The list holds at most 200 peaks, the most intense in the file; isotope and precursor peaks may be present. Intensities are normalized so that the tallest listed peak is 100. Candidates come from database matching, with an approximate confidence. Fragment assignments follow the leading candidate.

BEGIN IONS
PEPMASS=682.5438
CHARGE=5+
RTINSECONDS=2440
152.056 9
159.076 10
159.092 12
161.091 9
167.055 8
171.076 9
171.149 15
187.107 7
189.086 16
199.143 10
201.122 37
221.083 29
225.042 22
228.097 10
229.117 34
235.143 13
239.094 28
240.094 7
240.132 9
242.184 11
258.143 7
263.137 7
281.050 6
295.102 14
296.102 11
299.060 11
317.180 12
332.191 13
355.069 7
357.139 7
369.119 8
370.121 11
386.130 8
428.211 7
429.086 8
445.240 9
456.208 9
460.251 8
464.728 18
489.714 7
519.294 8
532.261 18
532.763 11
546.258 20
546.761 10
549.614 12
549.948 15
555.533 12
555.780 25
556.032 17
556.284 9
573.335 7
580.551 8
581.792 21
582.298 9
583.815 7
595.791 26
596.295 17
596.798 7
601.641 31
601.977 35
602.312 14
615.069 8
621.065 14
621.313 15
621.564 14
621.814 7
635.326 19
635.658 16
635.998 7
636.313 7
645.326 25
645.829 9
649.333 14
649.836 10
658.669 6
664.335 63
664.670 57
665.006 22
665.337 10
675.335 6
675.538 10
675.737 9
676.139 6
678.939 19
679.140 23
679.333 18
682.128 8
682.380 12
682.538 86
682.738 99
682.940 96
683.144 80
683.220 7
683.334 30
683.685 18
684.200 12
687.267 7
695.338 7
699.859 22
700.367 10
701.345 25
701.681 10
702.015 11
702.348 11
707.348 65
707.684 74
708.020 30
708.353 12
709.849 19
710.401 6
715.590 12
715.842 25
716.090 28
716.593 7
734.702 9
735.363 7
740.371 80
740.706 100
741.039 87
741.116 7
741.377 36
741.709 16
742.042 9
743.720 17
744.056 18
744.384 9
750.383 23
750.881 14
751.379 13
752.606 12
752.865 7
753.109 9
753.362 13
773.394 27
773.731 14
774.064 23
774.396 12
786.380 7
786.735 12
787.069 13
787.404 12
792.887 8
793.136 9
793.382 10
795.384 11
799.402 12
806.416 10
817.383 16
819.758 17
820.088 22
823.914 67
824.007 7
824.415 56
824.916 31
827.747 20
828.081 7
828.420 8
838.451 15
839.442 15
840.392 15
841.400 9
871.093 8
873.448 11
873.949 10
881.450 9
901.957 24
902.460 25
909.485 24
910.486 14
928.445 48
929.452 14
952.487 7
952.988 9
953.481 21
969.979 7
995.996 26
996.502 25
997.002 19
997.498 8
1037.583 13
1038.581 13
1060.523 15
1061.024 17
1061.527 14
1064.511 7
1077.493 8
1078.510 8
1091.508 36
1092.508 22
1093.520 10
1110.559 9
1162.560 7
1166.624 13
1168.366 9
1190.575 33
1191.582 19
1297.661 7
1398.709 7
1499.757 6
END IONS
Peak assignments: 159.076 int TG, 159.092 immonium W, 161.091 int ST-CO, 171.076 int ST-H2O, 171.149 int VV-CO, 189.086 int ST, 199.143 int VV, 201.122 y2-NH3, 229.117 int VE, 235.143 int YV-CO, 242.184 b2, 258.143 y3-NH3, 263.137 int YV, 332.191 y4, 456.208 b9-NH3^2, 460.251 y5, 464.728 b9^2, 519.294 y11^2, 546.258 b10^2, 546.761 b10^2 isotope, 549.614 y16^3, 549.948 y16^3 isotope, 573.335 y6, 583.815 y12^2, 595.791 b11^2, 596.295 b11^2 isotope, 596.798 b11^2 2nd isotope, 601.641 y18^3, 601.977 y18^3 isotope, 602.312 y18^3 2nd isotope, 635.326 y19^3, 635.658 y19^3 isotope, 645.326 b12^2, 645.829 b12^2 isotope, 649.333 y13^2, 649.836 y13^2 isotope, 664.335 y20^3, 664.670 y20^3 isotope, 665.006 y20^3 2nd isotope, 665.337 y20^3 3rd isotope, 678.939 p-H2O^5, 679.140 p-NH3^5, 682.538 p^5, 682.738 p^5 isotope, 682.940 p^5 2nd isotope, 683.144 p^5 3rd isotope, 699.859 y14^2, 700.367 y14^2 isotope, 707.348 y21^3, 707.684 y21^3 isotope, 708.020 y21^3 2nd isotope, 708.353 y21^3 3rd isotope, 709.849 b13^2, 740.371 y22^3, 740.706 y22^3 isotope, 741.039 y22^3 2nd isotope, 741.377 y22^3 3rd isotope, 750.383 y15^2, 750.881 y15^2 isotope, 751.379 y15^2 2nd isotope, 753.362 b14^2, 773.394 y23^3, 773.731 y23^3 isotope, 774.064 y23^3 2nd isotope, 774.396 y23^3 3rd isotope, 799.402 b8, 823.914 y16^2, 824.415 y16^2 isotope, 824.916 y16^2 2nd isotope, 827.747 y24^3, 828.081 y24^3 isotope, 828.420 y24^3 2nd isotope, 838.451 y9, 873.448 y17^2, 873.949 y17^2 isotope, 901.957 y18^2, 902.460 y18^2 isotope, 909.485 y10, 910.486 y10 isotope, 928.445 b9, 929.452 b9 isotope, 952.487 y19^2, 952.988 y19^2 isotope, 995.996 y20^2, 996.502 y20^2 isotope, 997.002 y20^2 2nd isotope, 997.498 y20^2 3rd isotope, 1037.583 y11, 1038.581 y11 isotope, 1060.523 y21^2, 1061.024 y21^2 isotope, 1061.527 y21^2 2nd isotope, 1064.511 b31^3, 1091.508 b10, 1092.508 b10 isotope, 1093.520 b10 2nd isotope, 1166.624 y12, 1190.575 b11, 1191.582 b11 isotope, 1297.661 y13, 1398.709 y14, 1499.757 y15
Best match: IKWGDAGAEYVVESTGVFTTMEKAGAHLQGGAK (confidence 0.99)
PTMs: none | Monoisotopic mass: 3407.6820 Da | Precursor error: +0.2 ppm | Matched intensity: 68% | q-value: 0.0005

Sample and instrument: Enzyme: trypsin. Fragmentation | HCD.